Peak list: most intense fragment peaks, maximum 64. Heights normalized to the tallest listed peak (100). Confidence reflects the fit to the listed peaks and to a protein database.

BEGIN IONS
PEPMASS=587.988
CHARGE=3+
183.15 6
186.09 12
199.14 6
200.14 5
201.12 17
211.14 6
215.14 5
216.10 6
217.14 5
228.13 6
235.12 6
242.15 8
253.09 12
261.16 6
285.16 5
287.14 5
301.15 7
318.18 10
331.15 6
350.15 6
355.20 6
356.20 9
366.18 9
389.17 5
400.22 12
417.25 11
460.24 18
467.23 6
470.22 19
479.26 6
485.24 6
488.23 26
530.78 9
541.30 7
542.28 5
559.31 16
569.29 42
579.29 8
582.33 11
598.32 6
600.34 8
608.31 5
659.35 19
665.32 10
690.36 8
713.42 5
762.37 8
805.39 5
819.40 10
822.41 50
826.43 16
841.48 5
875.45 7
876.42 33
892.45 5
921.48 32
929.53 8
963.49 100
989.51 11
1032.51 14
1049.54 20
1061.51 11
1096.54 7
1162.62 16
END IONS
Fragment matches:
mz,ion
201.12,b2
216.10,int GAS
242.15,int LGA
261.16,y2
285.16,int QVG
287.14,int GASA
301.15,y3-NH3
318.18,y3
400.22,y4-NH3
417.25,y4
582.33,b7-H2O
600.34,b7
659.35,y6
713.42,b8
805.39,y7-NH3
822.41,y7
841.48,b9
921.48,y8
1032.51,y9-NH3
1049.54,y9
1162.62,y10
Likeliest peptide: SLGASALLQVYNQVGNK (confidence 99%)
Mods: none
Formula: C77H128N22O25
Theoretical neutral mass: 1760.9421 Da
Matched intensity: 34%
Measured neutral mass: 1760.942 Da

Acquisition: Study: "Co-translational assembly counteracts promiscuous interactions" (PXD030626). Taxonomy: Saccharomyces cerevisiae. Experimental condition: material: affinity pull-down eluate. Proteins were subjected to digestion with trypsin. Recorded on Orbitrap Fusion Lumos. Charge deconvolution was applied to those fragments whose charge was readable.